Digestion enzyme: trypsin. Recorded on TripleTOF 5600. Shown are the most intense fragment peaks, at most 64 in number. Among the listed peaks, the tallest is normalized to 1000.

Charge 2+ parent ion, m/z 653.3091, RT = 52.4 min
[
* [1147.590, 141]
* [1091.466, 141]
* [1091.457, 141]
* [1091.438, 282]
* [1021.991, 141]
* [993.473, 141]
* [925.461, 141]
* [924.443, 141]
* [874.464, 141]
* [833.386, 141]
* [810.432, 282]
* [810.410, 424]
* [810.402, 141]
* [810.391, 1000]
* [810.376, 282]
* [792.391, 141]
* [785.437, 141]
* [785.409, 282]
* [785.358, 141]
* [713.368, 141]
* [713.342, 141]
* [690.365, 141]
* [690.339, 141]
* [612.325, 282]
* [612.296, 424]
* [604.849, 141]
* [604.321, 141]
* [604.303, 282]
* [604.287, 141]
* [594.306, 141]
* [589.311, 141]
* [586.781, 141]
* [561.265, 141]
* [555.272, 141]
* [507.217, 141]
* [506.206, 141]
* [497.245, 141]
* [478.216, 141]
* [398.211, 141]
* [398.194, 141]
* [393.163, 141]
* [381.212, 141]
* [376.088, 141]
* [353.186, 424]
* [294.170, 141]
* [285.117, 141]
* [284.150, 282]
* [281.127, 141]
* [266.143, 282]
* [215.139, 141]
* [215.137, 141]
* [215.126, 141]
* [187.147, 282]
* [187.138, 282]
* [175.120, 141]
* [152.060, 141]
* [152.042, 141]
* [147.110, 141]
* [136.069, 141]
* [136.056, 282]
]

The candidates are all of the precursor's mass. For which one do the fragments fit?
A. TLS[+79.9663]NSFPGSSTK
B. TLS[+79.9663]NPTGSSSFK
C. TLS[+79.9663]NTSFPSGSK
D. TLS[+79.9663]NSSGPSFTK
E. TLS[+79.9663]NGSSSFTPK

Answer: B, TLS[+79.9663]NPTGSSSFK. How many b and y ions does each candidate match? 5 for A, 9 for B, 5 for C, 5 for D and 5 for E.

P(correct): 0.90
Annotation: y1 = 147.11; a2 = 187.15; b2 = 215.14; y3 = 381.21; b4-H3PO4 = 398.21; y10-H3PO4(2+) = 497.25; y5 = 555.27; parent-H3PO4(2+) = 604.30; y6 = 612.30; y7 = 713.34; y8-H2O = 792.39; y8 = 810.40; y9 = 924.44; y10-H3PO4 = 993.47; y10 = 1091.44